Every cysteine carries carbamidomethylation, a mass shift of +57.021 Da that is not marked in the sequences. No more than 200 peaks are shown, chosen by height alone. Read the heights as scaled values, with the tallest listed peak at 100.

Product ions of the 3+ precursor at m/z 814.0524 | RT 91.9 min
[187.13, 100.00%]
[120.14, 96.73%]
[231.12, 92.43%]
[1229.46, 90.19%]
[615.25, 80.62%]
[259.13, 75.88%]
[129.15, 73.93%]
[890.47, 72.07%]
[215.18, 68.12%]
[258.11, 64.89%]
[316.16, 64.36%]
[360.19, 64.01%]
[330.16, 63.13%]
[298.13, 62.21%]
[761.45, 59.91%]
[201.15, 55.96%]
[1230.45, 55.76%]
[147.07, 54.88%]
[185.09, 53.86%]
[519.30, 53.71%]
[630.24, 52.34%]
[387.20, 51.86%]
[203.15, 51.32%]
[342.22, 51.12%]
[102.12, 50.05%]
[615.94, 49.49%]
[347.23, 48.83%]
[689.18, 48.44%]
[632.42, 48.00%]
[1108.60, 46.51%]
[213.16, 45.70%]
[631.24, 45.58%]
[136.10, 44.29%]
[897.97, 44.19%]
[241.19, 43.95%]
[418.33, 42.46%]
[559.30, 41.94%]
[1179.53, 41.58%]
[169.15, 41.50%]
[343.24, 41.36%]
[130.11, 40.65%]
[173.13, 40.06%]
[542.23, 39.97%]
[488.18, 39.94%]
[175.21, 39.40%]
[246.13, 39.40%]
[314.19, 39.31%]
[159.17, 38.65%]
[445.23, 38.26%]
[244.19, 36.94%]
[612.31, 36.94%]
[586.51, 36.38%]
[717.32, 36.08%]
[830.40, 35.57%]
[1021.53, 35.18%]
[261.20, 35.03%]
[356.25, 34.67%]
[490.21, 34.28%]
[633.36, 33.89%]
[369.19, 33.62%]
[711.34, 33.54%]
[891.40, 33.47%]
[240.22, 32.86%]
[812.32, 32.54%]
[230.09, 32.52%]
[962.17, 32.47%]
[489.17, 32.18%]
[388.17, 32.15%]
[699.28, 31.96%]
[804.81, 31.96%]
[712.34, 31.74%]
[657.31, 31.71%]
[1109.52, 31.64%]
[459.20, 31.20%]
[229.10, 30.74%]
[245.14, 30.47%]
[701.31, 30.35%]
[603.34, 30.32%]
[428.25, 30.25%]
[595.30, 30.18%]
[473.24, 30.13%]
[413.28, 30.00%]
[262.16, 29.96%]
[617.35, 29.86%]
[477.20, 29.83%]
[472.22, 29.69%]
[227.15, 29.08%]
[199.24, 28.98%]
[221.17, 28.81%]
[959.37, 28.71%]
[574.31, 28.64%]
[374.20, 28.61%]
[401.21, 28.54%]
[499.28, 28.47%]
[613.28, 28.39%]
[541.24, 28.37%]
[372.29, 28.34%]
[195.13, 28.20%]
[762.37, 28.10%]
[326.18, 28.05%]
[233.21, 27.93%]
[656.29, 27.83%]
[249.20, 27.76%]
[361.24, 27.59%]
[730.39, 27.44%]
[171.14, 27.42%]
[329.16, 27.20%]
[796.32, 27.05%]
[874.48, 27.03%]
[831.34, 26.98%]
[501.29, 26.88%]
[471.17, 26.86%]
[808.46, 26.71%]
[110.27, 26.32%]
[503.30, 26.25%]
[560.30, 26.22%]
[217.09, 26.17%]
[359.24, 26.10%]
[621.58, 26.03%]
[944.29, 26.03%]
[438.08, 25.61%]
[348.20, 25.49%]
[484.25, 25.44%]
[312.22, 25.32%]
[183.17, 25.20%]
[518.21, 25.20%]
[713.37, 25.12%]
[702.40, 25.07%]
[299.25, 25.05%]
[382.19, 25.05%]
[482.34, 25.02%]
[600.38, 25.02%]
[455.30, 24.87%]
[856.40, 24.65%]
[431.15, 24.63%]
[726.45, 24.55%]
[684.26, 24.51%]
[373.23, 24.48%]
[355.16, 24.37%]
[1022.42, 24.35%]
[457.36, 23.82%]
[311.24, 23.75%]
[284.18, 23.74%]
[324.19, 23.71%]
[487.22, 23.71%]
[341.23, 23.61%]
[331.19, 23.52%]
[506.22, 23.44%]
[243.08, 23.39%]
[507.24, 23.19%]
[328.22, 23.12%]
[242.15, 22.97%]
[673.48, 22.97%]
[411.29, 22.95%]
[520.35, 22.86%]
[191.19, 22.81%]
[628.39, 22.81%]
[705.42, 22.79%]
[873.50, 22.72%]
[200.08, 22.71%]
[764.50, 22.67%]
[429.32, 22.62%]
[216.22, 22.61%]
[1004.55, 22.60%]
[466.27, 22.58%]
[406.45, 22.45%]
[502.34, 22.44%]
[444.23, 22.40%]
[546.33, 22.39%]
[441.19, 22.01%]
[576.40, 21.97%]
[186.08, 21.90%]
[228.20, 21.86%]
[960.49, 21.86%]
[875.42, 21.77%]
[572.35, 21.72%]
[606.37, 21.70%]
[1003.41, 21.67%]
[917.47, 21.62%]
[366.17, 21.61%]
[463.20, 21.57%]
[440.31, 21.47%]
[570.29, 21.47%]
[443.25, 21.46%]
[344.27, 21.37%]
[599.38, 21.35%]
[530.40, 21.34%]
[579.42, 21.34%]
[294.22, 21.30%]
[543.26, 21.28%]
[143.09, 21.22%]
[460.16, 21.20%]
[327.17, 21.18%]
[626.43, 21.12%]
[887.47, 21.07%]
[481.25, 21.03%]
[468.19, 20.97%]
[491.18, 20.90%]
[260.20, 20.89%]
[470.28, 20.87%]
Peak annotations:
m/z 129.15: y1-H2O
m/z 147.07: y1
m/z 203.15: a2
m/z 231.12: b2
m/z 246.13: y2
m/z 347.23: y3
m/z 360.19: b3
m/z 401.21: y4-NH3
m/z 418.33: y4
m/z 471.17: b4-NH3
m/z 488.18: b4
m/z 501.29: y5-H2O
m/z 519.30: y5
m/z 520.35: y5 M+1
m/z 541.24: b5-H2O
m/z 559.30: b5
m/z 632.42: y6
m/z 761.45: y7
m/z 762.37: y7 M+1
m/z 804.81: y15++
m/z 873.50: y8-NH3
m/z 890.47: y8
m/z 891.40: y8 M+1
m/z 897.97: y17++
m/z 1021.53: y9
m/z 1022.42: y9 M+1
m/z 1108.60: y10
m/z 1109.52: y10 M+1
m/z 1179.53: y11
Best match: TEEQASSVEQTAASMEQ(+0.98)ITATVK
Confidence: fairly high
Mods: deamidation on Q17 | Formula: C99H166N26O43S | Precursor error: +1.3 ppm | Matched intensity: 19% | Neutral mass: 2439.135 Da

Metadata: The protease here was trypsin. Spectrometer: Orbitrap Fusion Lumos. MS2 resolution: low (0.5 m/z tolerance).